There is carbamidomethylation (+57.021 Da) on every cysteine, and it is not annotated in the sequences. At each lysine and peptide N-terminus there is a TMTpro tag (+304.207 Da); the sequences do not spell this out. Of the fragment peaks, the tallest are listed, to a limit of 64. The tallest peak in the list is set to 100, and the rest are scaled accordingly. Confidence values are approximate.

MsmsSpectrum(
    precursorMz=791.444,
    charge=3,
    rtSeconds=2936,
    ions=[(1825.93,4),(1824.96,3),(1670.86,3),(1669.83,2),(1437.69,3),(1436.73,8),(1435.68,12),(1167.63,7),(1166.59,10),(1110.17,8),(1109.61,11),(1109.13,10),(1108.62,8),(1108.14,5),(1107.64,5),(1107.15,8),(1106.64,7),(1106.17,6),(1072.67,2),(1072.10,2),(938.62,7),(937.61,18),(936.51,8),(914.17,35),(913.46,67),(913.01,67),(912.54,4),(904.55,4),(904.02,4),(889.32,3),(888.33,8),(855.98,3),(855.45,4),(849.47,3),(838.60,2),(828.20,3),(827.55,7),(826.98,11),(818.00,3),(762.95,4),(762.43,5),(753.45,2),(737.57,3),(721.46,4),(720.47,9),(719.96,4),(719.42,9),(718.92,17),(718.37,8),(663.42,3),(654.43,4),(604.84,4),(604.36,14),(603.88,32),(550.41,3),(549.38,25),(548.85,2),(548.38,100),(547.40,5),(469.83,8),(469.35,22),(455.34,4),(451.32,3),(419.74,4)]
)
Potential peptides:
#1 KTVPGDTESEGDPK (confident)
Modifications: only the fixed ones
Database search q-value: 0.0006
Protein match: ADAM metallopeptidase domain 7 (ADAM7, A0A5K1VF20)
Protein's organism: Macaca mulatta
Measured neutral mass: 2371.310 Da
Order taken from the database: P4-D6
Matched peaks:
451.32 y(1)
548.38 y(2)
663.42 y(3)
720.47 y(4)
849.47 y(5)
936.51 y(6)
1166.59 y(8)
1435.68 y(11)
718.37 y(11)++
737.57 b(1)
838.60 b(2)
419.74 b(2)++
937.61 b(3)
469.35 b(3)++
603.88 b(6)++
654.43 b(7)++
762.43 b(9)++
826.98 b(10)++
855.45 b(11)++
1824.96 b(12)
913.46 b(12)++
753.45 b(9)-H2O++
818.00 b(10)-H2O++
904.02 b(12)-H2O++
721.46 y(4) isotope
938.62 b(3) isotope
1167.63 y(8) isotope
1825.93 b(12) isotope

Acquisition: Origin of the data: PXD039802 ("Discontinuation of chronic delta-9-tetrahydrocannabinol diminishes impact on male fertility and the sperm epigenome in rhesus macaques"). This one is from Macaca mulatta. Experimental condition: run type: fraction series; material: seminal fluid; mixed conditions: pre-THC, moderate THC, heavy THC and post-discontinuation samples plus pooled reference. Proteolysis was carried out with trypsin. The instrument used was Orbitrap Fusion. Fragment masses are of low resolution, good to about 0.5 m/z.